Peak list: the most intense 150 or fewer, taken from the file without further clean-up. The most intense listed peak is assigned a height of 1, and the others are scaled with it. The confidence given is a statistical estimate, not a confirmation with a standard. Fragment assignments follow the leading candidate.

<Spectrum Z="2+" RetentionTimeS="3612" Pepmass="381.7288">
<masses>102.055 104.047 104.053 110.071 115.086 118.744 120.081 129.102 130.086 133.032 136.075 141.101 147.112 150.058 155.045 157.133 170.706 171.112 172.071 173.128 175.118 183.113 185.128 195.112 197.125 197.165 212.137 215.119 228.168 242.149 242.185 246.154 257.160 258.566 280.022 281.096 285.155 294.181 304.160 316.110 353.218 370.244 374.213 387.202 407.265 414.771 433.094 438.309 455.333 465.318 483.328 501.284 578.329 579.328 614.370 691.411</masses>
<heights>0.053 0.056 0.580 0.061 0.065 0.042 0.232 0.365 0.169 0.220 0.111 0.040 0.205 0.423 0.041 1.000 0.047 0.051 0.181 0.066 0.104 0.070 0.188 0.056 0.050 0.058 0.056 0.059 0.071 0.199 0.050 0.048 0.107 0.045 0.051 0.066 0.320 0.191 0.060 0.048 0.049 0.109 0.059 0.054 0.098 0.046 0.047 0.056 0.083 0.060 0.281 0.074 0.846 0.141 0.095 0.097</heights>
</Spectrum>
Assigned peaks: 147.112 y1, 294.181 y2, 407.265 y3, 578.329 y5, 691.411 y6, 185.128 b2, 242.149 b3, 129.102 y1-H2O, 130.086 y1-NH3, 157.133 a2, 171.112 LG internal, 172.071 GN internal, 285.155 LGN internal, 120.081 F immonium, 579.328 y5 iso1
Leading candidate: ALGNLFK (prob. 0.99)
Modifications: none
Calculated monoisotopic mass: 761.4436 Da
Explained intensity: 53%
Backbone bonds with an ion: 6 of 6
Precursor neutral mass: 761.443 Da
Residues whose order the peaks leave open: none

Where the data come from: Taxonomy: Marchantia polymorpha. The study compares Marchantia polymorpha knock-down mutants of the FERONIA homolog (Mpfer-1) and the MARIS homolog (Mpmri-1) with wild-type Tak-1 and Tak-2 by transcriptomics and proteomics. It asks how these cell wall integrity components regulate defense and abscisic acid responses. Protease: trypsin. Tandem mass spectra were obtained on Q Exactive Plus by means of HCD fragmentation.